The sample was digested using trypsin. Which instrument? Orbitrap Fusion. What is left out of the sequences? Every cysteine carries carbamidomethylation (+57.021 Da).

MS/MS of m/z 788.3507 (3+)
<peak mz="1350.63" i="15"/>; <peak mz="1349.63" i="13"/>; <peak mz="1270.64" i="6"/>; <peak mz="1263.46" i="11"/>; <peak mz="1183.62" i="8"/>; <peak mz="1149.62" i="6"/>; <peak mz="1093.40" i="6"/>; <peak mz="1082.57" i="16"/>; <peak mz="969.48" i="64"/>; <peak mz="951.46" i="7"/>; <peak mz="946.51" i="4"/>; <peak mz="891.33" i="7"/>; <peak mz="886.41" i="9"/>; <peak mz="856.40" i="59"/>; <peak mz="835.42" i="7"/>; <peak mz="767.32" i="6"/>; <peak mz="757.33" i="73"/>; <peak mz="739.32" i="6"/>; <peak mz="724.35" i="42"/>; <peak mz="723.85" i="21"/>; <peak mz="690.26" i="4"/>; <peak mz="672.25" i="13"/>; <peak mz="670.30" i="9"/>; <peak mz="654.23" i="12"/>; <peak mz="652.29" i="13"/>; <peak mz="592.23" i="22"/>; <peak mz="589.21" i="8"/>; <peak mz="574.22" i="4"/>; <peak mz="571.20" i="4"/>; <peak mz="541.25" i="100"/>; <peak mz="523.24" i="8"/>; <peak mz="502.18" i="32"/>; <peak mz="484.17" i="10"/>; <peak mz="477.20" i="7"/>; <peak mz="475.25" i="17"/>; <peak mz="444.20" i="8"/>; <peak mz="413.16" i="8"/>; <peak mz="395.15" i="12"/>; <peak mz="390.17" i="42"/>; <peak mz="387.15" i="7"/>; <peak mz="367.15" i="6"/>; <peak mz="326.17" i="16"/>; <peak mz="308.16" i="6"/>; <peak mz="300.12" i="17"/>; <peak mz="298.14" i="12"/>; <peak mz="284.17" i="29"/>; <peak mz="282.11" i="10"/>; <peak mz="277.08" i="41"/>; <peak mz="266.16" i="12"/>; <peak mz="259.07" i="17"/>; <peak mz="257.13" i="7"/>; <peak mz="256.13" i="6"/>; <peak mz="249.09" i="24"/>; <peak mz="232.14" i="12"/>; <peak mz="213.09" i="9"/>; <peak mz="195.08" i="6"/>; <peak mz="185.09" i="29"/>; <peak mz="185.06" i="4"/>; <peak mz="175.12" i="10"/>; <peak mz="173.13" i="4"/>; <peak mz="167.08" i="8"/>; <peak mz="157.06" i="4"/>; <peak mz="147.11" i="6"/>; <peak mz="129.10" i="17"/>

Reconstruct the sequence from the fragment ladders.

Precursor record: m/z 788.3507 | charge 3+ | neutral mass 2362.030 Da.

y series | from C-terminus | start H2O + H+ (19.018):
y1 147.11: +128.09 = K
y2 284.17: +137.06 = H
y3 444.20: +160.03 = C(+57.02)
y4 541.25: +97.05 = P
y5 670.30: +129.05 = E
y6 757.33: +87.03 = S
y7 856.40: +99.07 = V
y8 969.48: +113.08 = L/I
y9 1082.57: +113.09 = L/I
y10 1183.62: +101.05 = T
y11 1270.64: +87.02 = S
What remains between the final y ion and the whole peptide (MH+)? 1092.40 = unidentified residues

b series (read from the N-terminus; start 1.007, a proton):
b2 277.08: +276.07 = a gap that fits E + M(+15.99) (order open)
b3 390.17: +113.09 = L/I
b4 477.20: +87.03 = S
b5 592.23: +115.03 = D
b? 891.33: +299.10 = unidentified residues
b? 1093.40: +202.07 = a gap that fits A + M, or D + S (order open)

Sequence with mass gaps: [276.07]LSD[299.10][202.07]STLLVSEPCHK. L stands for leucine or isoleucine, which have the same mass.

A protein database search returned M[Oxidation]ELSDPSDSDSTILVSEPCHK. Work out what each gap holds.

M[Oxidation]E weighs 276.078, for the gap of 276.07.
PSD weighs 299.112, for the gap of 299.10.
SD weighs 202.059, for the gap of 202.07.
Calculated mass 2362.030 Da; observed 2362.030 Da.

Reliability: 0.99
Explained peaks: 129.10 (y1-18), 147.11 (y1), 167.08 (internal PS-18), 185.09 (internal PS), 213.09 (b2-64), 249.09 (a2), 259.07 (b2-18), 266.16 (y2-18), 277.08 (b2), 282.11 (internal SDP-18), 284.17 (y2), 300.12 (internal SDP), 326.17 (b3-64), 387.15 (internal SDPS), 390.17 (b3), 395.15 (internal PCH), 444.20 (y3), 477.20 (b4), 502.18 (internal PSDSD), 523.24 (y4-18), 541.25 (y4), 574.22 (b5-18), 589.21 (internal PSDSDS), 592.23 (b5), 652.29 (y5-18), 670.30 (y5), 739.32 (y6-18), 757.33 (y6), 856.40 (y7), 886.41 (y16^2), 891.33 (b8), 951.46 (y8-18), 969.48 (y8), 1082.57 (y9), 1093.40 (b10), 1183.62 (y10), 1263.46 (b12-18), 1270.64 (y11)